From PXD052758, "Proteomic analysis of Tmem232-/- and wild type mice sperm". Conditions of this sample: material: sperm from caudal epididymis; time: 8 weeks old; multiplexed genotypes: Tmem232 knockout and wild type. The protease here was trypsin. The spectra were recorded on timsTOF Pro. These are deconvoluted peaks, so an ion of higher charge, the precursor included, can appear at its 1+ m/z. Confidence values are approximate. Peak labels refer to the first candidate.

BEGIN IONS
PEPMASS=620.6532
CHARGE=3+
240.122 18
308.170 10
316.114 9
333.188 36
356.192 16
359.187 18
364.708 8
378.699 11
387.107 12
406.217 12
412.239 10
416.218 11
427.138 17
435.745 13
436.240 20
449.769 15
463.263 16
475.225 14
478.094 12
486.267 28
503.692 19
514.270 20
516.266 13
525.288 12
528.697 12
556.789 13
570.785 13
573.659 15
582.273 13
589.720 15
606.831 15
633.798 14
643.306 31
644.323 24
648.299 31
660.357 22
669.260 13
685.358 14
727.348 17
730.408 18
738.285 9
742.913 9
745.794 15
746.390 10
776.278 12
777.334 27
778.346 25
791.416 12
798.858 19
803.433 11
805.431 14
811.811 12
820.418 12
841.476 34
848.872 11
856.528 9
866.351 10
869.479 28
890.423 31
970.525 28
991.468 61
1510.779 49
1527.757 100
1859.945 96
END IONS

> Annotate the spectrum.
316.114 internal-EAD
333.188 y2
378.699 b6^2
514.270 b4
606.831 b10^2
643.306 b5
648.299 y5
777.334 y6
869.479 b7
890.423 y7
970.525 b8
991.468 y8
1527.757 b13
1859.945 precursor

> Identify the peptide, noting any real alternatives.
RNDKELLTLEEADWK (high, 99%)

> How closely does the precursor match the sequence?
A theoretical m/z of 620.6548 puts the error at -2.5 ppm.

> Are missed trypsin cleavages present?
The chain stayed uncut after R1 and K4, which makes 2.